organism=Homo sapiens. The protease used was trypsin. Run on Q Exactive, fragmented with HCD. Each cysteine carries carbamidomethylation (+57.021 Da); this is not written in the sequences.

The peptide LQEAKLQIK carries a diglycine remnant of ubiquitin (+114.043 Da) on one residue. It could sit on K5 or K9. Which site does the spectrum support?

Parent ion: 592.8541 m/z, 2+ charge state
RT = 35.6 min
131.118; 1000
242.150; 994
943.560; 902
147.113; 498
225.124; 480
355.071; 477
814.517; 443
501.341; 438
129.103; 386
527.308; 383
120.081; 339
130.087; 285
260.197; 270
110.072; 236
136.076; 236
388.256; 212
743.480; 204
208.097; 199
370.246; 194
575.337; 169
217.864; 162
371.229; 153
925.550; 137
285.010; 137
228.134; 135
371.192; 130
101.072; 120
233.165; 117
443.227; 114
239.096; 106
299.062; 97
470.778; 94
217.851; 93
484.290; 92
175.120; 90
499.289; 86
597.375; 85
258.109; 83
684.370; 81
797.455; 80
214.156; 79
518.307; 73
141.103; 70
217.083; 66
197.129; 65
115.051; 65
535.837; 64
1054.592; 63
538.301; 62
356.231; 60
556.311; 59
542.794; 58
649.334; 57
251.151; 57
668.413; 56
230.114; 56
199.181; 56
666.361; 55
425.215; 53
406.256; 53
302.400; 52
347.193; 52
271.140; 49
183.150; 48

Localized to K5: LQEAK(gg)LQIK. K5 accounts for y(1) at 147.113, y(2) at 260.197 and y(4) at 501.341, which K9 cannot do.

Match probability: 0.99
Matched peaks: 101.07: Q immonium | 129.10: y(1)-H2O | 130.09: y(1)-NH3 | 147.11: y(1) | 214.16: a(2) | 225.12: b(2)-NH3 | 230.11: internal QE-CO | 242.15: b(2) | 258.11: internal QE | 260.20: y(2) | 356.23: internal K(gg)L | 370.25: y(3)-H2O | 371.19: b(3) | 371.23: y(3)-NH3 | 388.26: y(3) | 425.22: internal EAK(gg)-H2O | 443.23: internal EAK(gg) | 484.29: internal K(gg)LQ | 501.34: y(4) | 527.31: y(8)-H2O²⁺ | 556.31: internal EAK(gg)L | 597.38: internal K(gg)LQI | 666.36: b(5)-H2O | 684.37: b(5) | 743.48: y(5) | 797.46: b(6) | 814.52: y(6) | 925.55: y(7)-H2O | 943.56: y(7) | 1054.59: y(8)-NH3